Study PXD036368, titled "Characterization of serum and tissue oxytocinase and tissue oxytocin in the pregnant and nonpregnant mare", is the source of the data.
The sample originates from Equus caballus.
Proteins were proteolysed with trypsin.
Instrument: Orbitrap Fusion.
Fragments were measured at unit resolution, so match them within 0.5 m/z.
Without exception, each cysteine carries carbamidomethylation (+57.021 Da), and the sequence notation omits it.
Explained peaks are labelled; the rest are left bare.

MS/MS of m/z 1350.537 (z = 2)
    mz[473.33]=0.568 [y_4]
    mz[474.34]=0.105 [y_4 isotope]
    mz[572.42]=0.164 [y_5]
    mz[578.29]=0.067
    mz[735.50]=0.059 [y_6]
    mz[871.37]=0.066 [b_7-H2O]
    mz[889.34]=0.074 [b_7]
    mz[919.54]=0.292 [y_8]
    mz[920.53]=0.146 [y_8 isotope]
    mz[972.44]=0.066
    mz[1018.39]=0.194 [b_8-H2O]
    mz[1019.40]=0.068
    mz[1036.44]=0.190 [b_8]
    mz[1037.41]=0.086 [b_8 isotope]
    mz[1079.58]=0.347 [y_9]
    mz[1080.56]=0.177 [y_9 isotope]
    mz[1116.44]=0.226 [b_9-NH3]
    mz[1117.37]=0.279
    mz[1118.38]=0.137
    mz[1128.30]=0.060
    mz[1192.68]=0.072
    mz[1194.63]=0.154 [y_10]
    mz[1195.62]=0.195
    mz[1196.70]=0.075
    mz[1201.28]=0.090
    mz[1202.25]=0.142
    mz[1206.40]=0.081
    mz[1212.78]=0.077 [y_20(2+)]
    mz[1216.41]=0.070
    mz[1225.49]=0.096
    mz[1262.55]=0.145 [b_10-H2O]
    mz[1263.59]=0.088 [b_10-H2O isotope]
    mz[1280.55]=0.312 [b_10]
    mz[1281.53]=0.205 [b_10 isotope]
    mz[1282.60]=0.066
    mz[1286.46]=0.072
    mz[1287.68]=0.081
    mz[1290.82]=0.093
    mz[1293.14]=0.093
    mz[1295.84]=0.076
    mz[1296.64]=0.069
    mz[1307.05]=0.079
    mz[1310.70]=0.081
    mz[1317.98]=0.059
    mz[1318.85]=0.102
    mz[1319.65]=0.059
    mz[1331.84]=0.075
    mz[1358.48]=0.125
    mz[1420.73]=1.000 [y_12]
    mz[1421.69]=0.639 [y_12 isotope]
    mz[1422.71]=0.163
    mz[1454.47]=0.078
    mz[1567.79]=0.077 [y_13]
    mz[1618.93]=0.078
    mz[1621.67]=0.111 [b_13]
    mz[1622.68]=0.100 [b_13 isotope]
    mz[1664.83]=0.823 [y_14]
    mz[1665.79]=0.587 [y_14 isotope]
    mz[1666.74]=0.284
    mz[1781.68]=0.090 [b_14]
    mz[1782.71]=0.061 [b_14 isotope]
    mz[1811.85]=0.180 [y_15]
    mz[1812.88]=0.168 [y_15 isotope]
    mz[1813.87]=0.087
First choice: EM[Oxidation]SCYSDFPFPEDCPSYVPNSR (very strong)
Bonds covered: 11 of 21; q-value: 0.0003; Protein: Dimethylaniline monooxygenase [N-oxide-forming] (FMO1, A0A3Q2H2F7); Residues: 65-86; Observed mass: 2699.059 Da; Residues whose order the peaks leave open: E1-M2, S3-D7, P11-E12, P15-S16, P19-R22